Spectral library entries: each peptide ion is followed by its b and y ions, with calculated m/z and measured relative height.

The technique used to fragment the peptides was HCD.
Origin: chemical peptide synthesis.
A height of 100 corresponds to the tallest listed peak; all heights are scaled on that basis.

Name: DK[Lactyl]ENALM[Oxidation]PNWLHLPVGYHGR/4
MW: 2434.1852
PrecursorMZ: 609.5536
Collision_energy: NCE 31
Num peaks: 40
175.119 24 y1
185.103 3 y3^2
223.100 4 b3^2
230.122 7 y6^3
232.140 5 y2
266.635 2 y4^2
295.146 7 y5^2
316.150 45 b2
369.199 11 y3
372.182 4 b6^2
393.206 20 y7^2
445.193 19 b3
445.575 6 y11^3
449.748 3 y8^2
515.941 12 y13^3
518.278 28 y9^2
532.263 7 y4
559.236 8 b4
574.820 4 y10^2
583.287 3 b14^3
589.284 31 y5
630.273 71 b5
664.340 4 y17^3
667.859 8 y11^2
688.353 10 y6
724.881 7 y12^2
743.357 25 b6
769.359 2 b12^2
773.407 89 y13^2
785.405 100 y7
846.925 23 y14^2
890.392 4 b7
898.489 14 y8
903.467 2 y15^2
938.986 7 y16^2
1035.548 29 y9
1060.528 4 y18^2
1148.632 9 y10
1334.712 1 y11
1545.807 1 y13

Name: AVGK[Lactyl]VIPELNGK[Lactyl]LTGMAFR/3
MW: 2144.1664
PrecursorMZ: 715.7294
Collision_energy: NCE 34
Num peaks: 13
171.113 25 b2
175.119 73 y1
228.134 9 b3
322.187 11 y2
428.250 33 b4
524.265 7 y4
527.319 33 b5
581.286 48 y5
640.403 30 b6
682.334 100 y6
795.418 80 y7
866.498 13 b8
1052.556 24 y9

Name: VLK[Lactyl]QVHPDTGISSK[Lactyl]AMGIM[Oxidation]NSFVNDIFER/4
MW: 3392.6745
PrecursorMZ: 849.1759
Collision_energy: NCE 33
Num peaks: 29
175.119 35 y1
213.160 19 b2
304.162 17 y2
413.276 24 b3
451.230 44 y3
541.334 7 b4
564.314 53 y4
574.309 10 b10^2
630.851 5 b11^2
640.403 7 b5
674.367 17 b12^2
679.341 21 y5
717.883 11 b13^2
777.462 28 b6
793.384 100 y6
817.941 7 b14^2
853.460 16 b15^2
892.452 89 y7
989.541 5 b8
1039.521 92 y8
1126.553 48 y9
1147.611 20 b10
1240.596 69 y10
1260.695 32 b11
1347.727 13 b12
1387.631 25 y11
1434.759 27 b13
1557.737 8 y13
1836.952 7 b16

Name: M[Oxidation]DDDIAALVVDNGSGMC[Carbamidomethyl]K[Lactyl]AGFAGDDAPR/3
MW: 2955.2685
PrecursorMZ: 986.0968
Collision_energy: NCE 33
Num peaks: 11
175.119 19 y1
272.172 29 y2
343.209 36 y3
458.236 31 y4
573.263 3 y5
630.284 53 y6
701.321 48 y7
848.390 20 y8
905.411 100 y9
976.448 61 y10
1176.564 18 y11

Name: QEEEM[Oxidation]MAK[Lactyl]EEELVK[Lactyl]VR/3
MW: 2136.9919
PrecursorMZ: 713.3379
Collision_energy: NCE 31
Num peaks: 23
175.119 100 y1
258.108 19 b2
274.187 39 y2
387.151 9 b3
474.303 66 y3
516.194 9 b4
573.372 83 y4
597.736 13 b9^2
672.872 2 y10^2
686.456 66 y5
783.321 6 b12^2
794.270 15 b6
815.499 68 y6
832.855 8 b13^2
865.307 16 b7
940.953 2 y14^2
944.541 48 y7
982.447 1 b15^2
1065.423 28 b8
1073.584 62 y8
1194.465 8 b9
1273.700 9 y9
1344.737 2 y10

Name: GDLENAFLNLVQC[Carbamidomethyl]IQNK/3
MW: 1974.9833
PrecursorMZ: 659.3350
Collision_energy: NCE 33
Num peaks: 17
147.113 19 y1
173.056 13 b2
261.156 33 y2
286.140 21 b3
389.214 26 y3
395.697 7 y6^2
415.182 8 b4
502.298 27 y4
600.262 19 b6
662.329 55 y5
747.331 10 b7
790.388 100 y6
889.456 50 y7
974.458 18 b9
1002.540 13 y8
1087.542 13 b10
1116.583 22 y9

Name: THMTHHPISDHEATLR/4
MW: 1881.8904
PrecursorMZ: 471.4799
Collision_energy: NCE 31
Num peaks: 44
175.119 26 y1
195.129 1 y3^2
230.648 1 y4^2
239.114 84 b2
288.203 6 y2
295.169 1 y5^2
304.634 1 b5^2
347.849 1 y9^3
363.698 24 y6^2
370.154 27 b3
373.164 20 b6^2
380.200 40 y10^3
389.251 28 y3
421.212 5 y7^2
425.886 18 y11^3
432.196 11 b11^3
460.288 83 y4
464.728 38 y8^2
471.573 29 y12^3
475.211 6 b12^3
478.232 1 b8^2
498.890 1 b13^3
505.255 10 y13^3
521.270 23 y9^2
548.935 26 y14^3
569.796 100 y10^2
579.261 21 b10^2
589.330 53 y5
594.622 5 y15^3
608.261 39 b5
638.326 23 y11^2
647.791 10 b11^2
706.855 3 y12^2
712.312 1 b12^2
726.389 16 y6
745.320 9 b6
757.379 1 y13^2
841.416 7 y7
928.448 37 y8
955.457 1 b8
1041.532 3 y9
1138.585 3 y10
1157.516 1 b10
1275.644 1 y11